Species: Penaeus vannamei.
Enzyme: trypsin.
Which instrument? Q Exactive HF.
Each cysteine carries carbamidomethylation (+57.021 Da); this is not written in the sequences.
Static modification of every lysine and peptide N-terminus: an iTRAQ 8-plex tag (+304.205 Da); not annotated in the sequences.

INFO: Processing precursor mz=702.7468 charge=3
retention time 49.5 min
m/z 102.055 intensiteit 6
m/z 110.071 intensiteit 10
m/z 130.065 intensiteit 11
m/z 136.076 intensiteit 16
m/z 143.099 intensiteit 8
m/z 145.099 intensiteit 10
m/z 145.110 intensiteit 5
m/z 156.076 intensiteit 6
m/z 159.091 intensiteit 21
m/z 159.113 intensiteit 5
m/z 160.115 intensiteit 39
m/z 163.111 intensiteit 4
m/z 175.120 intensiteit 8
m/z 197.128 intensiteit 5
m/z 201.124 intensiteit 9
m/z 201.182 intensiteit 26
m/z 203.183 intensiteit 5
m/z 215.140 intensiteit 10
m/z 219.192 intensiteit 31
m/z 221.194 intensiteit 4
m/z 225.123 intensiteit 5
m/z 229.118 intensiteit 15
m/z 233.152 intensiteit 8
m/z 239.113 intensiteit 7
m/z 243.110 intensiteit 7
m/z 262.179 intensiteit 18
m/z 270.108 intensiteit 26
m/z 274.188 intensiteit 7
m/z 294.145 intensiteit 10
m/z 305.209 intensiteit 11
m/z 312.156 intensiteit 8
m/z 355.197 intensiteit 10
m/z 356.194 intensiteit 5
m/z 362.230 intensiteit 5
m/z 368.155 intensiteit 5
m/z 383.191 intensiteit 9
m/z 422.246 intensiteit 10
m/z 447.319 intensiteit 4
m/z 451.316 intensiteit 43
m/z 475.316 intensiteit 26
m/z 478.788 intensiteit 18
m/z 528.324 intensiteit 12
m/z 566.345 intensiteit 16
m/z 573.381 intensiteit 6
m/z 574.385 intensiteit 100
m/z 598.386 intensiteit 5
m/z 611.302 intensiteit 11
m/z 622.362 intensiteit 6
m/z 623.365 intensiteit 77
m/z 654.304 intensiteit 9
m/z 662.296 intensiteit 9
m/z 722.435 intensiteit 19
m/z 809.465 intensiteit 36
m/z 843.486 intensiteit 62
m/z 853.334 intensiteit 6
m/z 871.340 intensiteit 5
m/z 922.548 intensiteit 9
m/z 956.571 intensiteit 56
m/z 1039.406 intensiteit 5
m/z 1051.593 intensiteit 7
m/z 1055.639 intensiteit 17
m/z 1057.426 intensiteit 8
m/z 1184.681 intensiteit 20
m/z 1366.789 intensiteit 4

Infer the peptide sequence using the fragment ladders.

The neutral mass of the precursor (m/z 702.7468, 3+) is 2105.219 Da.

We read the y series from the C-terminus, starting from water plus a proton (19.018):
y1 451.316: +432.298 = K(+304.21)
y2 566.345: +115.029 = D
y3 623.365: +57.020 = G
y4 722.435: +99.070 = V
y5 809.465: +87.030 = S
y6 922.548: +113.083 = L/I
y7 1051.593: +129.045 = E
MH+ - last y ion: 1054.63 = residues not identified by this step

Take a proton (1.007) as the start and read the b series from the N-terminus:
b1 362.230: +361.223 = G with the terminal +304.21
b2 475.316: +113.086 = L/I
b3 574.385: +99.069 = V
b? 843.486: +269.101 = residues not identified by this step
b? 956.571: +113.085 = L/I
b? 1055.639: +99.068 = V
b? 1184.681: +129.042 = E

These singly charged ions give only part of the sequence: GLV[269.101 Da]LVELSVGDK. Leu and Ile weigh the same, so both are written L.

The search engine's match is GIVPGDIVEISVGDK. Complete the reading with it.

The gap of 269.101 is PGD, calculated 269.101.
Peptide mass: 2105.219 Da (calculated).

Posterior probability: 99%
Ion assignments:
451.316	y1
566.345	y2
623.365	y3
722.435	y4
809.465	y5
922.548	y6
1051.593	y7
362.230	b1
475.316	b2
574.385	b3
843.486	b6
956.571	b7
1055.639	b8
1184.681	b9
1366.789	b11-H2O
447.319	a2
197.128	int VP
201.124	int IS
229.118	int DI
270.108	int PGD
383.191	int PGDI
611.302	int PGDIVE
102.055	imm. E
305.209	tag ion